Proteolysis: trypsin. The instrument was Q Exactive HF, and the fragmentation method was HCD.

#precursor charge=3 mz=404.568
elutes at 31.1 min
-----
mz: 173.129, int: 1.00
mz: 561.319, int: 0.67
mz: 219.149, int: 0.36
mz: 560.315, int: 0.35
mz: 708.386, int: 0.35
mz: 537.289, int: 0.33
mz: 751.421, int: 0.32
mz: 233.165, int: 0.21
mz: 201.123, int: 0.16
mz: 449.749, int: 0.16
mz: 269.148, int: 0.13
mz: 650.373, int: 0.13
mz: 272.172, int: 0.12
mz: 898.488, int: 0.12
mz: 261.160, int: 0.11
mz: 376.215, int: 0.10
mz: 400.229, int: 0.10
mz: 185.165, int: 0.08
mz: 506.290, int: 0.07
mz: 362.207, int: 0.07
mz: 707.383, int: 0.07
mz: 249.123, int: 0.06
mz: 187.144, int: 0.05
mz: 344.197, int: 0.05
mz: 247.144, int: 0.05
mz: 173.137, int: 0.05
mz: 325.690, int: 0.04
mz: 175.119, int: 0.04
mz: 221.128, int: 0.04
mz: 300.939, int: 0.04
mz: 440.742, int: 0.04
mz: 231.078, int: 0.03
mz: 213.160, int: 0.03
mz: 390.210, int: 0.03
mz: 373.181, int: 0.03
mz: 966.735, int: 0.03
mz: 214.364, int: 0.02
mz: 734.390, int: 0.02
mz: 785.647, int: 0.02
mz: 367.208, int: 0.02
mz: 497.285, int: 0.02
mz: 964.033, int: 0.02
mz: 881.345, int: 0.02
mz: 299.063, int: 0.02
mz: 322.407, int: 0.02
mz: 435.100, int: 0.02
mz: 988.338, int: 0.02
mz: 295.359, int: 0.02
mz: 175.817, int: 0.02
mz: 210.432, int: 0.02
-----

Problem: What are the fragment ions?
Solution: {"175.119": "y1 +R", "272.172": "y2 +P", "400.229": "y3 +Q", "537.289": "y4 +H", "269.148": "y4++", "650.373": "y5 +I", "325.690": "y5++", "751.421": "y6 +T", "376.215": "y6++", "898.488": "y7 +F", "449.749": "y7++", "506.290": "y8++ +I", "201.123": "b2 +TV", "734.390": "y6-NH3", "367.208": "y6-H2O++", "440.742": "y7-H2O++", "497.285": "y8-H2O++", "173.129": "a2", "185.165": "int(VI-CO)", "213.160": "int(VI)", "221.128": "int(FT-CO)", "233.165": "int(IF-CO)", "249.123": "int(FT)", "261.160": "int(IF)", "344.197": "int(IFT-H2O)", "362.207": "int(IFT)"}

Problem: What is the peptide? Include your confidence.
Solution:
1. TVIFTIHQPR (prob. 99%)

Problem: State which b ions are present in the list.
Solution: b2.

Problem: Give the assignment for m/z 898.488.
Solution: The peak at m/z 898.488 is the ion y7, which here means the last 7 residues (FTIHQPR), charge 1+.

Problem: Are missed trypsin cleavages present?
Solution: Missed cleavages: none.